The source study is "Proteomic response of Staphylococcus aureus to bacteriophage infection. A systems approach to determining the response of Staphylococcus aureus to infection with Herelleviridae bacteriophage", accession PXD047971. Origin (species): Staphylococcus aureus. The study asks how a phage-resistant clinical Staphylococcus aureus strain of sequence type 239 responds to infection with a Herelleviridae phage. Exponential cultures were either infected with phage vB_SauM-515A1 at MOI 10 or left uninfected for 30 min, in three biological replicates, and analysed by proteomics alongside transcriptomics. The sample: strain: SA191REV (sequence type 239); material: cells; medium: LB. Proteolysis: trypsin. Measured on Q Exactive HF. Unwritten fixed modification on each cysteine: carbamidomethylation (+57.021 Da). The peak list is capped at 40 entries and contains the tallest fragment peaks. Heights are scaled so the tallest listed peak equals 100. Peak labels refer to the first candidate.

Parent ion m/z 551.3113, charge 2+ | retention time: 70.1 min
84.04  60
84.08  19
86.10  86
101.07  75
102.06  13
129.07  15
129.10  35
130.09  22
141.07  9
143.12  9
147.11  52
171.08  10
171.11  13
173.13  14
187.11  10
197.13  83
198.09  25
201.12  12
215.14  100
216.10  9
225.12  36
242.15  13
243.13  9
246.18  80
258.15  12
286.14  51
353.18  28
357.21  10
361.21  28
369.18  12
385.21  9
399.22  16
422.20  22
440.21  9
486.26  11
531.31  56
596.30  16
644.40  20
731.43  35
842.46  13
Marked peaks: y(1) +K 147.11, y(2) +V 246.18, y(3) +D 361.21, y(5) +GL 531.31, y(6) +L 644.40, y(7) +S 731.43, b(2) +EL 243.13, y(1)-H2O 129.10, y(1)-NH3 130.09, y(7)-H2O²⁺ 357.21, y(8)-NH3 842.46, b(2)-H2O 225.12, b(3)-H2O 353.18, b(4)-H2O 440.21, a(1) 102.06, a(2) 215.14, int(LG-CO) 143.12, int(LG) 171.11, int(SL-CO) 173.13, int(QS-H2O) 198.09, int(SL) 201.12, int(QS) 216.10, int(LQ) 242.15, int(SLG) 258.15, int(GLD) 286.14, int(GLDV) 385.21, int(LGLD) 399.22, imm(E-H2O) 84.04, imm(K-NH3) 84.08, imm(L/I) 86.10, imm(Q) 101.07
Candidate sequences:
- ELQSLGLDVK, probability 0.99
Mods: none; Theoretical neutral mass: 1100.6077 Da; Error: +0.3 ppm; Intensity explained: 84%; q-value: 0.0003; Order taken from the database: E1-L2, G6-L7